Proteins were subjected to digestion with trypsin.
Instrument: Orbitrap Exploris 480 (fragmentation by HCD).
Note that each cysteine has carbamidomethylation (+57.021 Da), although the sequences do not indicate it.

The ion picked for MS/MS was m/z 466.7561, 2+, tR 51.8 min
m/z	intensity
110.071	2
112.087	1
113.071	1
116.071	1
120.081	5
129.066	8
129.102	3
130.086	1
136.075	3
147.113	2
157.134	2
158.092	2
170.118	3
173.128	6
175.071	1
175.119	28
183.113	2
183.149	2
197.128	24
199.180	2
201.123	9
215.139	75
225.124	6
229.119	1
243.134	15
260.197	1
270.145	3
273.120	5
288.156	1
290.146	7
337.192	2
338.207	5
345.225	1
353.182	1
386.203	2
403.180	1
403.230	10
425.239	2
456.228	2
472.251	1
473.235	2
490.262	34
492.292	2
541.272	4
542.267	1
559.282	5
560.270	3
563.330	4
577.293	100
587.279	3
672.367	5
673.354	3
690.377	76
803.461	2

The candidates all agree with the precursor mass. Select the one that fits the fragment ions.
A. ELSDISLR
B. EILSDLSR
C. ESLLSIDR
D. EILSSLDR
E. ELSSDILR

D fits best. Matching the b and y ions to the spectrum gives 4 for A, 6 for B, 5 for C, 8 for D and 4 for E.

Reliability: almost certain
Peak annotations:
577.293,y5
690.377,y6
215.139,a2
490.262,y4
175.119,y1
243.134,b2
403.230,y3
201.123,internal LS
290.146,y2
173.128,internal LS-CO
225.124,b2-H2O
672.367,y6-H2O
338.207,b3-H2O
273.120,y2-NH3
559.282,y5-H2O
270.145,internal LSS-H2O
673.354,y6-NH3
560.270,y5-NH3
158.092,y1-NH3
183.113,internal LS-H2O
803.461,y7
473.235,y4-NH3
386.203,y3-NH3
425.239,b4-H2O
288.156,internal LSS
112.087,immonium R-NH3
229.119,internal LD
403.180,internal SSLD
175.071,internal SS
472.251,y4-H2O